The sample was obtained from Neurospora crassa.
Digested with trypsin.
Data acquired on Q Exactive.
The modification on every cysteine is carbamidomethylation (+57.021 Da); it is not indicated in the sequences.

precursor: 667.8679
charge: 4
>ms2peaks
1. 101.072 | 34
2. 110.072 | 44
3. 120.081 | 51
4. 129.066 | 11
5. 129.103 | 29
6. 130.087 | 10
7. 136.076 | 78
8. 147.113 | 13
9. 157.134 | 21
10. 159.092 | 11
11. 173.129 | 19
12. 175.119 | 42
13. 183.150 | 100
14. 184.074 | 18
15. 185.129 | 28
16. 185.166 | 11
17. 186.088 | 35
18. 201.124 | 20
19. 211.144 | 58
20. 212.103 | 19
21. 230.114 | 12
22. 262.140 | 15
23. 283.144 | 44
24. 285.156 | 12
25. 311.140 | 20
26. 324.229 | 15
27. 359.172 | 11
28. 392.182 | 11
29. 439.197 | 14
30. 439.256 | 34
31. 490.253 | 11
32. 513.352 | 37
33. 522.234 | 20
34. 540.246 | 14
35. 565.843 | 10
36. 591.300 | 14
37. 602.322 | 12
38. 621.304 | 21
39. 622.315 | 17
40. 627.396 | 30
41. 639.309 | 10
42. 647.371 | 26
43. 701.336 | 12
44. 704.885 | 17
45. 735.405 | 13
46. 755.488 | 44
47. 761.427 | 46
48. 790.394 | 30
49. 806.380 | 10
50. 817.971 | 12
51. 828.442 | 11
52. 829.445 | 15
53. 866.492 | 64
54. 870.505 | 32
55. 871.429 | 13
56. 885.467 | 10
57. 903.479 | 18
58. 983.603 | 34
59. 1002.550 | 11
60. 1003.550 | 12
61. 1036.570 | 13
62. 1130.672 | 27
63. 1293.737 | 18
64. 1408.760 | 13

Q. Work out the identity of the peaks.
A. 175.12 = y1, 513.35 = y4, 627.40 = y5, 755.49 = y6, 983.60 = y8, 1130.67 = y9, 565.84 = y9^2+, 1293.74 = y10, 647.37 = y10^2+, 1408.76 = y11, 704.89 = y11^2+, 761.43 = y12^2+, 817.97 = y13^2+, 866.49 = y14^2+, 311.14 = b2, 439.20 = b3, 540.25 = b4, 639.31 = b5, 522.23 = b4-H2O, 621.30 = b5-H2O, 806.38 = b7-H2O, 283.14 = a2, 173.13 = internal-TV-CO, 183.15 = internal-IP-CO, 186.09 = internal-GQ, 201.12 = internal-TV, 211.14 = internal-IP, 212.10 = internal-NP, 230.11 = internal-QT, 285.16 = internal-VGQ, 324.23 = internal-IPI, 392.18 = internal-LDY, 439.26 = internal-PILD, 602.32 = internal-PILDY, 101.07 = Imm-Q, 120.08 = Imm-F, 136.08 = Imm-Y

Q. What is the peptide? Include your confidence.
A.
* YFQTVGQIPILDYFLDKNPIKR | 99%